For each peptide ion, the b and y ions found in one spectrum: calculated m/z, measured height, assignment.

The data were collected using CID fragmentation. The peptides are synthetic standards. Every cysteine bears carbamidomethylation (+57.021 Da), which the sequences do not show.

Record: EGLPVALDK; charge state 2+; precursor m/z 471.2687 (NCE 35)
```
mass = 147.113 int = 2 id = y1
mass = 187.071 int = 5 id = b2
mass = 262.140 int = 49 id = y2
mass = 300.155 int = 12 id = b3
mass = 321.695 int = 100 id = y6++
mass = 375.224 int = 23 id = y3
mass = 378.237 int = 8 id = y7++
mass = 446.261 int = 54 id = y4
mass = 496.277 int = 2 id = b5
mass = 545.329 int = 13 id = y5
mass = 642.382 int = 77 id = y6
mass = 680.398 int = 2 id = b7
mass = 755.466 int = 1 id = y7
```

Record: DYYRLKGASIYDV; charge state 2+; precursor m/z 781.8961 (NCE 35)
```
mass = 233.113 int = 2 id = y2
mass = 279.098 int = 7 id = b2
mass = 396.177 int = 6 id = y3
mass = 483.269 int = 1 id = y9++
mass = 484.253 int = 2 id = b8++
mass = 509.261 int = 1 id = y4
mass = 527.769 int = 2 id = b9++
mass = 561.319 int = 4 id = y10++
mass = 584.311 int = 6 id = b10++
mass = 596.293 int = 3 id = y5
mass = 598.262 int = 9 id = b4
mass = 642.851 int = 11 id = y11++
mass = 665.843 int = 12 id = b11++
mass = 667.330 int = 2 id = y6
mass = 711.346 int = 10 id = b5
mass = 723.357 int = 100 id = b12++
mass = 724.351 int = 39 id = y7
mass = 839.441 int = 41 id = b6
mass = 852.446 int = 7 id = y8
mass = 896.462 int = 5 id = b7
mass = 965.530 int = 3 id = y9
mass = 967.500 int = 20 id = b8
mass = 1054.532 int = 5 id = b9
mass = 1121.631 int = 2 id = y10
mass = 1167.616 int = 22 id = b10
mass = 1284.695 int = 1 id = y11
mass = 1330.679 int = 1 id = b11
```

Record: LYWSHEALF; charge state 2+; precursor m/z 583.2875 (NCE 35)
```
mass = 166.086 int = 6 id = y1
mass = 277.155 int = 8 id = b2
mass = 279.170 int = 14 id = y2
mass = 350.207 int = 1 id = y3
mass = 408.687 int = 1 id = b6++
mass = 444.206 int = 5 id = b7++
mass = 445.214 int = 3 id = y7++
mass = 463.234 int = 2 id = b3
mass = 479.250 int = 3 id = y4
mass = 500.748 int = 37 id = b8++
mass = 526.745 int = 2 id = y8++
mass = 550.266 int = 1 id = b4
mass = 616.309 int = 2 id = y5
mass = 687.325 int = 4 id = b5
mass = 703.341 int = 6 id = y6
mass = 816.367 int = 3 id = b6
mass = 887.405 int = 38 id = b7
mass = 889.420 int = 36 id = y7
mass = 1000.489 int = 100 id = b8
mass = 1052.484 int = 1 id = y8
```

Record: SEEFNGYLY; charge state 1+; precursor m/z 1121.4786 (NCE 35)
```
mass = 346.124 int = 2 id = b3
mass = 458.229 int = 1 id = y3
mass = 493.193 int = 4 id = b4
mass = 515.250 int = 1 id = y4
mass = 607.236 int = 8 id = b5
mass = 629.293 int = 19 id = y5
mass = 664.257 int = 10 id = b6
mass = 776.361 int = 29 id = y6
mass = 827.321 int = 61 id = b7
mass = 905.404 int = 58 id = y7
mass = 940.405 int = 100 id = b8
```

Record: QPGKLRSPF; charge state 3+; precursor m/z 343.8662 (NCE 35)
```
mass = 166.086 int = 9 id = y1
mass = 283.140 int = 9 id = b3
mass = 350.171 int = 9 id = y3
mass = 402.740 int = 4 id = y7++
mass = 432.756 int = 4 id = b8++
mass = 506.272 int = 100 id = y4
```

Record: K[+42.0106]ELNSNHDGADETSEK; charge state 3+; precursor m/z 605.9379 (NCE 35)
```
mass = 300.155 int = 26 id = b2
mass = 363.187 int = 3 id = y3
mass = 364.682 int = 1 id = b6++
mass = 413.239 int = 15 id = b3
mass = 433.212 int = 7 id = b7++
mass = 464.235 int = 14 id = y4
mass = 476.199 int = 1 id = y9++
mass = 490.725 int = 26 id = b8++
mass = 519.236 int = 5 id = b9++
mass = 527.282 int = 8 id = b4
mass = 544.728 int = 13 id = y10++
mass = 554.755 int = 5 id = b10++
mass = 614.314 int = 2 id = b5
mass = 645.266 int = 18 id = y12++
mass = 676.789 int = 6 id = b12++
mass = 702.287 int = 23 id = y13++
mass = 708.305 int = 9 id = y6
mass = 727.313 int = 2 id = b13++
mass = 728.357 int = 5 id = b6
mass = 758.829 int = 100 id = y14++
mass = 770.829 int = 3 id = b14++
mass = 779.342 int = 6 id = y7
mass = 823.350 int = 28 id = y15++
mass = 835.350 int = 4 id = b15++
mass = 836.363 int = 30 id = y8
mass = 951.390 int = 17 id = y9
mass = 1088.449 int = 2 id = y10
```

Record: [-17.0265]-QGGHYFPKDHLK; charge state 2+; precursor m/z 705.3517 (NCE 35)
```
mass = 260.197 int = 5 id = y2
mass = 363.141 int = 31 id = b4
mass = 397.256 int = 24 id = y3
mass = 512.283 int = 7 id = y4
mass = 526.204 int = 53 id = b5
mass = 575.757 int = 9 id = b10++
mass = 592.814 int = 7 id = y9++
mass = 621.325 int = 2 id = y10++
mass = 632.299 int = 100 id = b11++
mass = 640.378 int = 3 id = y5
mass = 673.273 int = 78 id = b6
mass = 737.430 int = 70 id = y6
mass = 884.499 int = 42 id = y7
mass = 898.421 int = 6 id = b8
mass = 1013.448 int = 30 id = b9
mass = 1047.562 int = 19 id = y8
mass = 1150.506 int = 9 id = b10
mass = 1263.591 int = 9 id = b11
```

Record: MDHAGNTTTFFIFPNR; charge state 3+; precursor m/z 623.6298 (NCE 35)
```
mass = 267.145 int = 2 id = y4++
mass = 323.687 int = 3 id = y5++
mass = 364.145 int = 1 id = b7++
mass = 384.134 int = 2 id = b3
mass = 386.215 int = 46 id = y3
mass = 397.221 int = 9 id = y6++
mass = 414.669 int = 1 id = b8++
mass = 455.171 int = 2 id = b4
mass = 465.193 int = 3 id = b9++
mass = 470.756 int = 13 id = y7++
mass = 512.192 int = 6 id = b5
mass = 521.279 int = 27 id = y8++
mass = 533.283 int = 100 id = y4
mass = 538.727 int = 11 id = b10++
mass = 571.803 int = 2 id = y9++
mass = 612.261 int = 36 id = b11++
mass = 646.367 int = 56 id = y5
mass = 668.803 int = 56 id = b12++
mass = 727.283 int = 2 id = b7
mass = 742.337 int = 20 id = b13++
mass = 743.378 int = 22 id = y13++
mass = 790.864 int = 2 id = b14++
mass = 793.436 int = 32 id = y6
mass = 811.907 int = 2 id = y14++
mass = 828.331 int = 7 id = b8
mass = 847.885 int = 6 id = b15++
mass = 929.378 int = 7 id = b9
mass = 940.504 int = 11 id = y7
mass = 1041.552 int = 2 id = y8
mass = 1076.447 int = 6 id = b10
mass = 1223.515 int = 4 id = b11
mass = 1336.599 int = 2 id = b12
```

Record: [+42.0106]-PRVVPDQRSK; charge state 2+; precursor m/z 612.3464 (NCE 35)
```
mass = 296.172 int = 3 id = b2
mass = 390.246 int = 20 id = y3
mass = 494.309 int = 6 id = b4
mass = 495.778 int = 6 id = b8++
mass = 518.305 int = 76 id = y4
mass = 539.294 int = 6 id = b9++
mass = 591.361 int = 8 id = b5
mass = 706.388 int = 100 id = b6
mass = 730.384 int = 4 id = y6
mass = 829.453 int = 1 id = y7
mass = 928.521 int = 2 id = y8
```

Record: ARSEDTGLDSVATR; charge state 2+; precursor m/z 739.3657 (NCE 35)
```
mass = 228.146 int = 3 id = b2
mass = 315.178 int = 1 id = b3
mass = 347.204 int = 5 id = y3
mass = 359.162 int = 4 id = b7++
mass = 444.220 int = 11 id = b4
mass = 446.272 int = 3 id = y4
mass = 516.733 int = 2 id = b10++
mass = 533.304 int = 96 id = y5
mass = 559.247 int = 97 id = b5
mass = 648.331 int = 8 id = y6
mass = 652.310 int = 1 id = b13++
mass = 660.295 int = 3 id = b6
mass = 703.847 int = 5 id = y13++
mass = 717.316 int = 17 id = b7
mass = 761.415 int = 1 id = y7
mass = 818.437 int = 11 id = y8
mass = 830.400 int = 5 id = b8
mass = 919.484 int = 100 id = y9
mass = 945.427 int = 95 id = b9
mass = 1032.459 int = 5 id = b10
mass = 1034.511 int = 15 id = y10
mass = 1131.528 int = 6 id = b11
mass = 1163.554 int = 3 id = y11
mass = 1202.565 int = 9 id = b12
mass = 1250.586 int = 14 id = y12
mass = 1303.612 int = 4 id = b13
```